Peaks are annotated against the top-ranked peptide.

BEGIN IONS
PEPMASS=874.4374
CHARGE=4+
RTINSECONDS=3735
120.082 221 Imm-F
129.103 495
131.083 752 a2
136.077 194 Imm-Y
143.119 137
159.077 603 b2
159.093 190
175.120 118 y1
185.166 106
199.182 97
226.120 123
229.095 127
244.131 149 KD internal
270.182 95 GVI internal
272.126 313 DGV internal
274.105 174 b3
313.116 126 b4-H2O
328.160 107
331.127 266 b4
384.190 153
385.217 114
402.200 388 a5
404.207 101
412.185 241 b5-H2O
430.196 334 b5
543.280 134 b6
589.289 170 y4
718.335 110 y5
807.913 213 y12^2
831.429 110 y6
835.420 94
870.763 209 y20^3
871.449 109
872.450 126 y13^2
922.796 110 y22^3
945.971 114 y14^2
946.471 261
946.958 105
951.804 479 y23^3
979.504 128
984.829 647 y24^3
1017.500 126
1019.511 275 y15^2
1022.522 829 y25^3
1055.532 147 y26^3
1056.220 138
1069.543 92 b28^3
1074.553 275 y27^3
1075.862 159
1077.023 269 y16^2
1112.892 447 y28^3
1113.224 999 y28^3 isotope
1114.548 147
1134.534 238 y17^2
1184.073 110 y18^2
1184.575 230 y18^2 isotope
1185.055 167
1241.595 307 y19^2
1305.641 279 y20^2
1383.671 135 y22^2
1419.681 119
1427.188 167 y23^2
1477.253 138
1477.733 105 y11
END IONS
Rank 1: SADGVIVSGVKDVDDFFEHERTFLLEYHNR
How sure: secure
Modified residues: none
Chemical formula: C156H232N42O50
Calculated mass: 3493.6902 Da
Explained intensity: 77%
Protein: Sorting nexin-6 (SNX6, Q9UNH7)
Species: Homo sapiens

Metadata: Sample source (organism): Homo sapiens. The peptides result from digestion with trypsin. MS/MS fragmentation: HCD.